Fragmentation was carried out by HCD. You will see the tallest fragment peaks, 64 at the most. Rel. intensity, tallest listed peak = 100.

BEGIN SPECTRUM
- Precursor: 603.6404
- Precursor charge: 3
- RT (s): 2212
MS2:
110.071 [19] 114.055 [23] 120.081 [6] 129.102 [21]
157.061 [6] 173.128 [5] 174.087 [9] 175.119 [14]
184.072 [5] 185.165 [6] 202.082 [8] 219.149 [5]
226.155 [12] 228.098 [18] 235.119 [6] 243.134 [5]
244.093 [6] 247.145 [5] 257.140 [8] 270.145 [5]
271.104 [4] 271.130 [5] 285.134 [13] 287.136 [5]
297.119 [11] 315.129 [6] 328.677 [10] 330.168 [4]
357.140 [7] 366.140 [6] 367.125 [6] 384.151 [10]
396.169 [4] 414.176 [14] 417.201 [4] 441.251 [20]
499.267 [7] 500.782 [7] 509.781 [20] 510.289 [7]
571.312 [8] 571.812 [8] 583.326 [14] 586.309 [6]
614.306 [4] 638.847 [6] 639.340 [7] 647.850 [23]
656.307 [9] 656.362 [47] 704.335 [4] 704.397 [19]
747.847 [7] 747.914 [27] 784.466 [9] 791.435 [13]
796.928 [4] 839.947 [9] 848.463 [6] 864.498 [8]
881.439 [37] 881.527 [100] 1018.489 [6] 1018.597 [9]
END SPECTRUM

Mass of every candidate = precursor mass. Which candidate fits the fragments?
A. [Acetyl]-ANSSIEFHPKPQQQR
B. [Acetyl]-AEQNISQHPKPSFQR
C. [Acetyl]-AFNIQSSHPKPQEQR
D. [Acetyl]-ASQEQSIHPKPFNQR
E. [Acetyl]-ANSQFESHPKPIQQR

A, i.e. [Acetyl]-ANSSIEFHPKPQQQR. In terms of matched b and y ions, the counts are 7 for A, 2 for B, 2 for C, 2 for D and 4 for E.

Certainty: 99%
Fragment matches: b(1) = 114.055; y(7)(2+) = 441.251; y(8)(2+) = 509.781; immonium H = 110.071; b(2) = 228.098; y(1) = 175.119; int. EFH = 414.176; b(3)-18 = 297.119; y(5)(2+) = 328.677; b(4)-18 = 384.151; immonium F = 120.081; b(3) = 315.129; a(3) = 287.136; int. SIE = 330.168; int. SSIE = 417.201; int. EFH-18 = 396.169